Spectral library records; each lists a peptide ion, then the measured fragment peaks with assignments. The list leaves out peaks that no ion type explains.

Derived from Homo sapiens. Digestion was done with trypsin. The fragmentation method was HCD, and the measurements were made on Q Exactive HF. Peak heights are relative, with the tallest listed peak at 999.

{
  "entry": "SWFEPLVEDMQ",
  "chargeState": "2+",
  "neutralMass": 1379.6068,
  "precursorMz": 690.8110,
  "masses": [101.071,104.053,120.081,130.050,147.076,159.092,183.149,211.144,229.118,245.077,246.124,249.124,274.118,277.118,278.118,310.212,374.171,376.116,393.143,421.188,439.255,504.177,522.187,550.230,554.282,831.391],
  "heights": [45,67,462,583,999,85,203,325,72,56,304,43,580,130,63,133,53,51,55,109,114,47,131,46,72,57],
  "assignment": ["imm. Q","imm. M","imm. F","y1-NH3","y1","imm. W","int(PL-CO)","int(PL)","int(VE)","int(ED)","a2","int(FE-CO)","b2","int(FE)","y2","int(PLV)","int(FEP)","y3-NH3","y3","b3","int(EPLV)","y4-H2O","y4","b4","int(PLVED)","y7"]
}
Confidence in the match: 99%

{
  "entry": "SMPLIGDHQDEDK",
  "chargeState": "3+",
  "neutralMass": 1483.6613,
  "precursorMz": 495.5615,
  "masses": [104.053,110.072,129.102,130.087,147.113,183.149,191.085,199.181,211.144,219.080,227.175,262.140,373.171,386.167,391.182,423.202,472.192,506.210,528.734,585.275,633.801,634.262,771.328,886.360,925.363,943.375,1056.461,1169.542],
  "heights": [51,205,203,164,178,999,770,194,608,119,57,227,82,69,48,59,152,85,304,105,93,77,189,46,45,324,235,47],
  "assignment": ["imm. M","imm. H","y1-H2O","y1-NH3","y1","int(PL-CO)","a2","int(LI-CO)","int(PL)","b2","int(LI)","y2","y3-H2O","y6++","y3","int(IGDH)","y8++","y4","y9++","y10++","y11++","y5","y6","y7","y8-H2O","y8","y9","y10"]
}
Confidence in the match: 99%

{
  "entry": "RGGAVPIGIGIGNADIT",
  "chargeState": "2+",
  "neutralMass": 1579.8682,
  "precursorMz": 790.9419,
  "masses": [143.118,171.113,172.072,186.088,201.123,229.119,233.150,243.109,268.166,301.115,342.187,354.712,358.136,413.262,439.764,441.257,617.357,623.399,651.394,708.415,793.507,821.500,878.521,963.611,991.605,1048.626,1140.627,1162.667,1348.736],
  "heights": [98,80,108,127,166,89,100,116,83,74,102,67,187,622,138,999,212,198,361,309,515,674,528,319,344,152,68,116,310],
  "assignment": ["int(AV-CO)","int(AV)","int(GN)","int(NA)","int(DI-CO)","int(DI)","y2","int(GNA)","int(AVP)","int(NAD)","b4","b8++","int(GNAD)","a5","b10++","b5","b14++","a7","b7","b8","a9","b9","b10","a11","b11","b12","y12","b13","b15"]
}
Confidence in the match: 99%

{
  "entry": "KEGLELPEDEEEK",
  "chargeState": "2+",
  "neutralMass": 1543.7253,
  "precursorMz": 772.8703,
  "masses": [102.056,129.102,130.086,147.113,240.134,258.145,276.155,342.129,387.188,534.241,600.215,642.382,644.305,670.378,875.363,988.450,1117.485,1269.583,1287.596],
  "heights": [157,999,93,262,361,284,157,84,90,160,90,131,87,306,864,304,163,92,212],
  "assignment": ["imm. E","y1-H2O","y1-NH3","y1","b2-H2O","b2","y2","int(PED)","y3-H2O","y4","int(PEDEE)","a6","y11++","b6","y7","y8","y9","b11","y11"]
}
Confidence in the match: 99%